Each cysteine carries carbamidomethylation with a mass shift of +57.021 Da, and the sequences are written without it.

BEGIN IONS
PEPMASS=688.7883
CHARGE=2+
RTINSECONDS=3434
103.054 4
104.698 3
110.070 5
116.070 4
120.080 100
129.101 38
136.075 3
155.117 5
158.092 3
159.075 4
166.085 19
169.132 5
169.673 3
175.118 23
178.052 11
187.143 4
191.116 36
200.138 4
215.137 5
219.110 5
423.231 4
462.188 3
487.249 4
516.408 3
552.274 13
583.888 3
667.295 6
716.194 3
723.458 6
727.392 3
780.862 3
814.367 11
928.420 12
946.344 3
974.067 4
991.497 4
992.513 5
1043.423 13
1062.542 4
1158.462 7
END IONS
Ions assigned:
y1: 175.118
y3: 423.231
y4: 552.274
y5: 667.295
y6: 814.367
y9: 1158.462
b2: 219.110
y1-NH3: 158.092
a2: 191.116
immonium F: 120.080
Ranked matches: {"AFDDNFDEFTR": "high, 99%"}
Modified residues: none; Theoretical neutral mass: 1375.5681 Da; Intensity explained: 52%; Species: Streptomyces coelicolor; Neutral mass: 1375.562 Da

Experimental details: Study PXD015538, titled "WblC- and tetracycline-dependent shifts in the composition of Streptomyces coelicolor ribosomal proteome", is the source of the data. The specimen is from Streptomyces coelicolor A3(2). Proteolytic enzyme: trypsin. The fragmentation method was HCD, and the measurements were made on Q Exactive.